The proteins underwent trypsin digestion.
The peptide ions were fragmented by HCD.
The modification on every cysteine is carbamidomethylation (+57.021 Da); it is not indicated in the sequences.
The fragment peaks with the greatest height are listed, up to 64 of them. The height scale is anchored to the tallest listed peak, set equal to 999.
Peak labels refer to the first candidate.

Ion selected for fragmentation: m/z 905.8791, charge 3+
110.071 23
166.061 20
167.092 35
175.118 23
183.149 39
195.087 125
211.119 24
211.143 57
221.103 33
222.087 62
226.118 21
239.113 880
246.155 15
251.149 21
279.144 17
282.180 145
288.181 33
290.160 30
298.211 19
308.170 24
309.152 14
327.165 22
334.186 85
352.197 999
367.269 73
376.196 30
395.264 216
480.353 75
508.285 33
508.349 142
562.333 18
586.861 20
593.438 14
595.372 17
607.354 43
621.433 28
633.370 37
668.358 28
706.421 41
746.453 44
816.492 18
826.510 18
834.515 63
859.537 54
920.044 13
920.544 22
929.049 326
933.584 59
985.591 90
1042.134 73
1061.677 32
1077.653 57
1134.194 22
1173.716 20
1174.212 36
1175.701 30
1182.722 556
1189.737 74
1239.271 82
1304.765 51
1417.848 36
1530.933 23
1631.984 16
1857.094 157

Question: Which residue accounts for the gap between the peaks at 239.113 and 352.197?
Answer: The peaks are 113.084 apart, matching leucine or isoleucine (L/I) with residue mass 113.084.

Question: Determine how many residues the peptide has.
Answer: It contains 24 residues.

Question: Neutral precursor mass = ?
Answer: 2714.615 Da, i.e. (m/z − 1.00728) × 3.

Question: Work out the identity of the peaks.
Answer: 110.071 (imm. H) | 175.118 (y1) | 183.149 (internal-LP-CO) | 211.119 (a2) | 211.143 (internal-LP) | 221.103 (b2-H2O) | 226.118 (internal-PQ) | 239.113 (b2) | 246.155 (y2) | 251.149 (internal-HL) | 282.180 (internal-PLA) | 298.211 (internal-LAL) | 309.152 (internal-PQT-H2O) | 327.165 (internal-PQT) | 334.186 (b3-H2O) | 352.197 (b3) | 395.264 (internal-LPLA) | 508.285 (y4) | 508.349 (internal-PLALL) | 562.333 (b5) | 586.861 (y10-NH3²⁺) | 595.372 (y10²⁺) | 607.354 (y5) | 633.370 (b6) | 668.358 (internal-PQTLLD) | 706.421 (y6) | 746.453 (b7) | 816.492 (y14²⁺) | 826.510 (y22³⁺) | 834.515 (y7) | 859.537 (b8) | 920.044 (y16-H2O²⁺) | 920.544 (y16-H2O²⁺ 13C) | 929.049 (y16²⁺) | 933.584 (y8) | 985.591 (y17²⁺) | 1042.134 (y18²⁺) | 1061.677 (y9) | 1077.653 (y19²⁺) | 1134.194 (y20²⁺) | 1173.716 (y21-H2O²⁺) | 1174.212 (y21-NH3²⁺) | 1182.722 (y21²⁺) | 1189.737 (y10) | 1239.271 (y22²⁺) | 1304.765 (y11) | 1417.848 (y12) | 1530.933 (y13) | 1631.984 (y14) | 1857.094 (y16)

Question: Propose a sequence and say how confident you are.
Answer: THLPLALLPQTLLDQKVKVVYVAR
Est. probability: 0.99
Competing matches: none found